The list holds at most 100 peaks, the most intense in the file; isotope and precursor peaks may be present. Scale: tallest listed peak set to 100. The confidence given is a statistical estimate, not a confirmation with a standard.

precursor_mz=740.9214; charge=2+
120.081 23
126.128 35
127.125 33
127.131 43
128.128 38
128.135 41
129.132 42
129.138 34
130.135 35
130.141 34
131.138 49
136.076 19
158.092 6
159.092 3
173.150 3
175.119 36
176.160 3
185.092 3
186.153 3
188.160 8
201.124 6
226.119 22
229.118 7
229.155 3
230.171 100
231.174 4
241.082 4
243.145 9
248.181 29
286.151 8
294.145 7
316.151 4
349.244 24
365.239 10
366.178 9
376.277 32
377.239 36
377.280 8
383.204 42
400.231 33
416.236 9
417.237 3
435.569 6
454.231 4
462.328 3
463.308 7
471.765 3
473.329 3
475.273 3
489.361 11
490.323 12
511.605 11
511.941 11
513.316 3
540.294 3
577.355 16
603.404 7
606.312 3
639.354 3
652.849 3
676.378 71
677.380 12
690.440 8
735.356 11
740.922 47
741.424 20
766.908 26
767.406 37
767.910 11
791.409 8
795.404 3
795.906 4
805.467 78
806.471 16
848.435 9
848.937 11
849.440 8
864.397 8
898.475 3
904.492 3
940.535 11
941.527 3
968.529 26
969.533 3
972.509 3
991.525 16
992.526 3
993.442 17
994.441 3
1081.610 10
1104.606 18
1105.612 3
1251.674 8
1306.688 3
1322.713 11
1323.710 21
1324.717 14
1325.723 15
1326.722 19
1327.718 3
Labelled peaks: 175.119 y1 +R, 400.231 y3 +PQ, 513.316 y4 +I, 676.378 y5 +Y, 791.409 y6 +D, 904.492 y7 +L, 991.525 y8 +S, 1104.606 y9 +L, 377.239 b1 +[+229.1629]-F, 490.323 b2 +L, 577.355 b3 +S, 690.440 b4 +L, 805.467 b5 +D, 968.529 b6 +Y, 1081.610 b7 +I, 158.092 y1-NH3, 286.151 y2-NH3, 383.204 y3-NH3, 349.244 a1, 462.328 a2, 940.535 a6, 740.922 precursor^2, 201.124 LS internal, 226.119 PQ internal, 229.118 LD internal, 316.151 SLD internal, 120.081 imm(F), 136.076 imm(Y), 230.171 whole tag, 126.128 reporter ion, 127.125 reporter ion, 127.131 reporter ion, 128.128 reporter ion, 128.135 reporter ion, 129.132 reporter ion, 129.138 reporter ion, 130.135 reporter ion, 130.141 reporter ion, 131.138 reporter ion, 231.174 whole tag isotope, 677.380 y5 isotope, 741.424 precursor^2 isotope, 806.471 b5 isotope, 969.533 b6 isotope, 992.526 y8 isotope, 1105.612 y9 isotope
Best candidate: [+229.1629]-FLSLDYIPQR (almost certain, 99%)
Modified residues: a TMT 6/10/11-plex tag on the N-terminus
Formula: C67[13C]4H110N15[15N]O18
Bond coverage: 8 of 9
Stretches of unproven order: P8-Q9

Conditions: This sample is of Homo sapiens origin. The sample: material: lung tissue; clinical group: never-smoker lung adenocarcinoma without EGFR or ALK alteration; extract: tryptic peptides, high-pH reversed-phase fraction, global proteome; fraction: 21. The digestion used trypsin. Acquisition: HCD on Q Exactive.